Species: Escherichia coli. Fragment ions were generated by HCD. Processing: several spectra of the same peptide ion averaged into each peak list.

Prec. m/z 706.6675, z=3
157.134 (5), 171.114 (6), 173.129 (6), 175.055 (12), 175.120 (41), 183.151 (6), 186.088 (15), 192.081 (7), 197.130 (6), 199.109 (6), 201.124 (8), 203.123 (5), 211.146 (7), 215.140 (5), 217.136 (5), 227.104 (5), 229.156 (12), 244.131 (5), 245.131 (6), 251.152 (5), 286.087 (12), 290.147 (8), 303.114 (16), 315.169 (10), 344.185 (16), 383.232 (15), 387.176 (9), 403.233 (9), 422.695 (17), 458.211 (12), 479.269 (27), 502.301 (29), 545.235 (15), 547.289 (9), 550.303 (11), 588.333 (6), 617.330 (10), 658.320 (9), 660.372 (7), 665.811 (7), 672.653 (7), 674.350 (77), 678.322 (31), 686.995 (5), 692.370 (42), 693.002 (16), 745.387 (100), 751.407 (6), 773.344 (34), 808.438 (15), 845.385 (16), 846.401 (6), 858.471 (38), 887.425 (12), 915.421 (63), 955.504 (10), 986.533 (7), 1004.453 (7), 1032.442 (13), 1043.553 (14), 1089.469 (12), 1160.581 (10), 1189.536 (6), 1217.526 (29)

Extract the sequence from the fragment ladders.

Precursor: m/z 706.6675; charge: 3+; neutral mass: 2116.981 Da.

y ions in order from the C-terminus, measured from water plus a proton (19.018):
y1 175.120: +156.102 = R
y2 290.147: +115.027 = D
y3 403.233: +113.086 = L/I
y4 502.301: +99.068 = V
y5 617.330: +115.029 = D
y6 674.350: +57.020 = G
y7 745.387: +71.037 = A
y8 858.471: +113.084 = L/I
y9 986.533: +128.062 = Q
y10 1043.553: +57.020 = G
MH+ - last y ion: 1074.43 = a gap of unknown composition

The b ladder begins at 1.007 (a proton) and is read from the N-terminus:
b? 545.235: +544.228 = a gap of unknown composition
b? 658.320: +113.085 = L/I
b? 773.344: +115.024 = D
b? 915.421: +142.077 = perhaps A + A

Given the precursor mass, the b ion at 915.421 and the y ion at 1043.553 break bonds that are 160.02 apart: a gap that may be C + G (this step gives no order)

What the steps support is [544.228 Da]LD[142.077 Da][160.02 Da]GQLAGDVLDR; they leave the rest open. Read L as L or I.

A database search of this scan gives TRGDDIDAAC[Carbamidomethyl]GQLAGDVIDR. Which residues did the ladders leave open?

The gap of 544.228 is TRGDD, calculated 544.224.
The gap of 142.077 is AA, calculated 142.074.
The gap of 160.02 is C[Carbamidomethyl], calculated 160.031.
Peptide mass: 2116.981 Da (calculated).

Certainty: 99%
Identified fragments: 175.120 [y1], 186.088 [int(GQ)], 290.147 [y2], 303.114 [int(AAC[Carbamidomethyl])], 387.176 [b7²⁺], 403.233 [y3], 422.695 [b8²⁺], 458.211 [b9²⁺], 502.301 [y4], 545.235 [b5], 617.330 [y5], 658.320 [b6], 674.350 [y6], 745.387 [y7], 773.344 [b7], 858.471 [y8], 887.425 [a9], 915.421 [b9], 986.533 [y9], 1043.553 [y10]